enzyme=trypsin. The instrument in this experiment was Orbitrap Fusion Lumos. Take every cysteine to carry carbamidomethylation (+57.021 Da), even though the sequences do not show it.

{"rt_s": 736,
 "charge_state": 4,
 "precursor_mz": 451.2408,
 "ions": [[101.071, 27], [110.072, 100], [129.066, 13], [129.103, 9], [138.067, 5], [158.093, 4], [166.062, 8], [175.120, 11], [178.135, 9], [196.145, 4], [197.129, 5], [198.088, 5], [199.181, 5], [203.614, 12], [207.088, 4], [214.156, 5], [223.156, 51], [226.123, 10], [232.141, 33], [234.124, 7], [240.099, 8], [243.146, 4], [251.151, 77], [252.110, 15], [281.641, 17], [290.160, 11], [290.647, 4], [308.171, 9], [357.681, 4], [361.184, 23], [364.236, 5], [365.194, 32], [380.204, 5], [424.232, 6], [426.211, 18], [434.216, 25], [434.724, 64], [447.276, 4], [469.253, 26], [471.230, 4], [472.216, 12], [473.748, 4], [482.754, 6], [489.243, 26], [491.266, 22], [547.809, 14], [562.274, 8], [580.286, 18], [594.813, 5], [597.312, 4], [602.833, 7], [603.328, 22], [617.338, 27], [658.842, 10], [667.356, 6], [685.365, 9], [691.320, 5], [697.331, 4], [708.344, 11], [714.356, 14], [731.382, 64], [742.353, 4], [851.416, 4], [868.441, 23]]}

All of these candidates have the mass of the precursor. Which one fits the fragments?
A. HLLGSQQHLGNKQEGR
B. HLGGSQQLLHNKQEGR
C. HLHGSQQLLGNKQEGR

Choose B, HLGGSQQLLHNKQEGR.

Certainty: confident, 99%
Fragment annotation:
* 175.120 = y1
* 232.141 = y2
* 361.184 = y3
* 489.243 = y4
* 617.338 = y5
* 731.382 = y6
* 868.441 = y7
* 434.724 = y7++
* 491.266 = y8++
* 547.809 = y9++
* 251.151 = b2
* 308.171 = b3
* 365.194 = b4
* 580.286 = b6
* 290.647 = b6++
* 708.344 = b7
* 158.093 = y1-NH3
* 471.230 = y4-H2O
* 472.216 = y4-NH3
* 714.356 = y6-NH3
* 357.681 = y6-NH3++
* 851.416 = y7-NH3
* 426.211 = y7-NH3++
* 482.754 = y8-NH3++
* 602.833 = y10-H2O++
* 603.328 = y10-NH3++
* 667.356 = y11-NH3++
* 290.160 = b3-H2O
* 434.216 = b5-H2O
* 562.274 = b6-H2O
* 281.641 = b6-H2O++
* 691.320 = b7-NH3
* 223.156 = a2
* 243.146 = int NK
* 252.110 = int HN
* 364.236 = int LLH
* 380.204 = int HNK
* 101.071 = imm Q
* 110.072 = imm H